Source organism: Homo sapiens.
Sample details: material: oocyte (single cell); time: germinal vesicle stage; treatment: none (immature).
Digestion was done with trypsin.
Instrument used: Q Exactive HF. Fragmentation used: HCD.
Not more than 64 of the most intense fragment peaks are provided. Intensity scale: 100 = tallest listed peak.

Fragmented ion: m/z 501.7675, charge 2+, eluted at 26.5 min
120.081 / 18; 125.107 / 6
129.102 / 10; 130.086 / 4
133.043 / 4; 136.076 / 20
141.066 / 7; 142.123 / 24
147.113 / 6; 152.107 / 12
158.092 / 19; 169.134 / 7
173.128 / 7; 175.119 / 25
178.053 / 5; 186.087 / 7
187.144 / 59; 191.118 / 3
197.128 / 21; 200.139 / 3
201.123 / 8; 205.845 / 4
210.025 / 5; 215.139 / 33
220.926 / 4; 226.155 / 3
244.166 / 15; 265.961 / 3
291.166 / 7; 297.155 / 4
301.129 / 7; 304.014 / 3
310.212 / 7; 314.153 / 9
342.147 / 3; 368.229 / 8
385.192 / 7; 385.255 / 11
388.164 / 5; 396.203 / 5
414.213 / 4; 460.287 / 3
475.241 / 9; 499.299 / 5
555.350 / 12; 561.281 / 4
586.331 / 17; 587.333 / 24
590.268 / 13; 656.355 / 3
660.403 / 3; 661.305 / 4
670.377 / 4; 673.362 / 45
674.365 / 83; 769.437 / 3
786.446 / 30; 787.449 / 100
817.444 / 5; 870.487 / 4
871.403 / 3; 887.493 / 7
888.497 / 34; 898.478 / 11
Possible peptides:
  NAFDPTLPK [fairly high]
Modified residues: none
Chemical formula: C46H71N11O14
Monoisotopic mass: 1001.5182 Da
Precursor error: +2.2 ppm
Matched intensity: 12%
Cleavages seen: 5 of 8
Observed mass: 1001.520 Da
Residues whose order the peaks leave open: N1-A2, P5-L7
Annotated peaks: 120.081 (Imm-F); 129.102 (y1-18); 130.086 (y1-17); 147.113 (y1); 158.092 (a2); 186.087 (b2); 226.155 (y2-18); 244.166 (y2); 555.350 (y5); 670.377 (y6); 817.444 (y7)